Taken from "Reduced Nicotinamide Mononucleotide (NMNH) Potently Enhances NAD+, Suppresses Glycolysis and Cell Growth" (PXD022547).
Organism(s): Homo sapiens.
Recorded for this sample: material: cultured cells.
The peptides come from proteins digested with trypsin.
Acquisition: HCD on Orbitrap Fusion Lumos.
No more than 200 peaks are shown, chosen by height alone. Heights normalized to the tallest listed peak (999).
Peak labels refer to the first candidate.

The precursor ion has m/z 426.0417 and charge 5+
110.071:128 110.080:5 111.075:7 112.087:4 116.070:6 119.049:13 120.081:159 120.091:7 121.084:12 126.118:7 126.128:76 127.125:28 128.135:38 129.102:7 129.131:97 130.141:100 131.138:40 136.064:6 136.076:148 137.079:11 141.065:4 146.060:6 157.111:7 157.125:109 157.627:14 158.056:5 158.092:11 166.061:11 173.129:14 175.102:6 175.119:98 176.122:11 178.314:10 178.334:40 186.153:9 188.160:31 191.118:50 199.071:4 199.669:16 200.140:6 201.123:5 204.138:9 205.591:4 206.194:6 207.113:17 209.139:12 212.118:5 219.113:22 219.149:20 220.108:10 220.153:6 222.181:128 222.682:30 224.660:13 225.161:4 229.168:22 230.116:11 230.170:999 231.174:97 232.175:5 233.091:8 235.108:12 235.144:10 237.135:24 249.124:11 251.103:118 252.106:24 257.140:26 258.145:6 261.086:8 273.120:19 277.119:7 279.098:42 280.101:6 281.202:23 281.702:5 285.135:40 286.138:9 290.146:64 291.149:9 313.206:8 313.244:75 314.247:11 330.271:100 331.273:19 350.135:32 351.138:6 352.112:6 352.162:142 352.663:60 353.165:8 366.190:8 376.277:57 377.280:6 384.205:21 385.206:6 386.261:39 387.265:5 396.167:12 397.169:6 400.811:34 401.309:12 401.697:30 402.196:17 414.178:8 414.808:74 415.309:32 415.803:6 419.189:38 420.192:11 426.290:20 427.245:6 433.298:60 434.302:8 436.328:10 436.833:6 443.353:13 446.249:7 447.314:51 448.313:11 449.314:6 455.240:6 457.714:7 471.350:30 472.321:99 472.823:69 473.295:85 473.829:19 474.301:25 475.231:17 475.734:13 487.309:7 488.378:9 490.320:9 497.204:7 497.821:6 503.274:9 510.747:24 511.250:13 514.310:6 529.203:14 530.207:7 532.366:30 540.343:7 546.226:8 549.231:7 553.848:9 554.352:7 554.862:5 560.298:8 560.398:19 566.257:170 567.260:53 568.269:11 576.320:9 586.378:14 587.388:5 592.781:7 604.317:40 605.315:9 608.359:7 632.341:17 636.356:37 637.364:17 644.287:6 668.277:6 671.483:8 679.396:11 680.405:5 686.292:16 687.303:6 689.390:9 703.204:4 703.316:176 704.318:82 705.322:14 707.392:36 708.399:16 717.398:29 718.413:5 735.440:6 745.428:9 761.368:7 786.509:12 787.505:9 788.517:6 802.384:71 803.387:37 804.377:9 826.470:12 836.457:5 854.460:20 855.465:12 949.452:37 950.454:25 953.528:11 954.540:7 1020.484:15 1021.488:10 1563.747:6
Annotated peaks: 175.119 y1, 290.146 y2, 419.189 y3, 566.257 y4, 703.316 y5, 352.162 y5^2, 235.108 y5^3, 802.384 y6, 401.697 y6^2, 949.452 y7, 475.231 y7^2, 1020.484 y8, 510.747 y8^2, 471.350 b2, 414.808 b3^2, 472.321 b4^2, 553.848 b5^2, 158.092 y1-NH3, 273.120 y2-NH3, 549.231 y4-NH3, 686.292 y5-NH3, 330.271 a1, 443.353 a2, 350.135 DYA internal, 384.205 FVH internal, 396.167 HFE-H2O internal, 414.178 HFE internal, 455.240 AFVH internal, 497.204 DYAF internal, 529.203 HFED internal, 586.378 LK(tmt)D internal, 636.356 K(tmt)DY internal, 707.392 K(tmt)DYA internal, 110.071 immonium H, 112.087 immonium R-NH3, 120.081 immonium F, 136.076 immonium Y, 230.170 tag ion, 126.118 reporter, 126.128 reporter, 127.125 reporter, 128.135 reporter, 129.131 reporter, 130.141 reporter, 131.138 reporter, 111.075 immonium H isotope, 121.084 immonium F isotope, 137.079 immonium Y isotope, 176.122 y1 isotope, 231.174 tag ion isotope, 232.175 tag ion 2nd isotope, 291.149 y2 isotope, 331.273 a1 isotope, 351.138 DYA internal isotope, 352.663 y5^2 isotope, 353.165 y5^2 2nd isotope, 385.206 FVH internal isotope, 397.169 HFE-H2O internal isotope, 402.196 y6^2 isotope, 415.309 b3^2 isotope, 420.192 y3 isotope, 472.823 b4^2 isotope, 475.734 y7^2 isotope, 511.250 y8^2 isotope, 530.207 HFED internal isotope, 554.352 b5^2 isotope, 567.260 y4 isotope, 637.364 K(tmt)DY internal isotope, 704.318 y5 isotope, 705.322 y5 2nd isotope, 708.399 K(tmt)DYA internal isotope, 803.387 y6 isotope, 950.454 y7 isotope, 1021.488 y8 isotope
ID: K(tmt)LK(tmt)DYAFVHFEDR - about even; alternatively (tmt)-KLK(tmt)DYAFVHFEDR - about even
Taxon: Homo sapiens
Observed mass: 2125.172 Da